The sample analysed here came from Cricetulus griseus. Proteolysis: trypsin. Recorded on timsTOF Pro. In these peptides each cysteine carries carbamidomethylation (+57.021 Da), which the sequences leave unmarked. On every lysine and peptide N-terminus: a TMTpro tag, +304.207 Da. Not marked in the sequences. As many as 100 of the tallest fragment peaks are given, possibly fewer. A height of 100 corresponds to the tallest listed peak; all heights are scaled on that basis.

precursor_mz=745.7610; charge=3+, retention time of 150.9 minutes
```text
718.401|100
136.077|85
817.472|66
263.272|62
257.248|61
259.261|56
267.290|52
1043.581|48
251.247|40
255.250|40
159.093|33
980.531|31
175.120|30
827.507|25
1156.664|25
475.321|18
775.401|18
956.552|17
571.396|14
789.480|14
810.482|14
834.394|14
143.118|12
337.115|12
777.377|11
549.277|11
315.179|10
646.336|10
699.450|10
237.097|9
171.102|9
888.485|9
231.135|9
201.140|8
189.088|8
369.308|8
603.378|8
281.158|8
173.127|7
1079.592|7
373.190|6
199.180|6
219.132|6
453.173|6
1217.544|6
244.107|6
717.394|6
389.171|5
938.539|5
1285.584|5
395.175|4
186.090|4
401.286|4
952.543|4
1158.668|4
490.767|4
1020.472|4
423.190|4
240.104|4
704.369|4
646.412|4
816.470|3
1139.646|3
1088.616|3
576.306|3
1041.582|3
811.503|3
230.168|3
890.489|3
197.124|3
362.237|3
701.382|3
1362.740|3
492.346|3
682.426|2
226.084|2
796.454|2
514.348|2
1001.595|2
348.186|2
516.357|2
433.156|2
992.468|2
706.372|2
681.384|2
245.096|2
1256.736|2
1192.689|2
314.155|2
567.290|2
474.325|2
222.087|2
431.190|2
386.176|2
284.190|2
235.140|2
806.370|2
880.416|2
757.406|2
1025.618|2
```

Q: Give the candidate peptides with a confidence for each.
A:
* GIQDVYVLSEQQGLLLR | 99%

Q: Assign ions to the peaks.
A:
ion	m/z
y1	175.120
y3	401.286
y5	571.396
y6	699.450
y7	827.507
y8	956.552
y9	1043.581
y10	1156.664
b1	362.237
b2	475.321
b3	603.378
b4	718.401
b5	817.472
b6	980.531
b7	1079.592
b8	1192.689
y6-NH3	682.426
y7-NH3	810.482
y8-H2O	938.539
y10-NH3	1139.646
b4-NH3	701.382
a5	789.480
a6	952.543
immonium Y	136.077

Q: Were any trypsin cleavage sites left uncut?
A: It has none.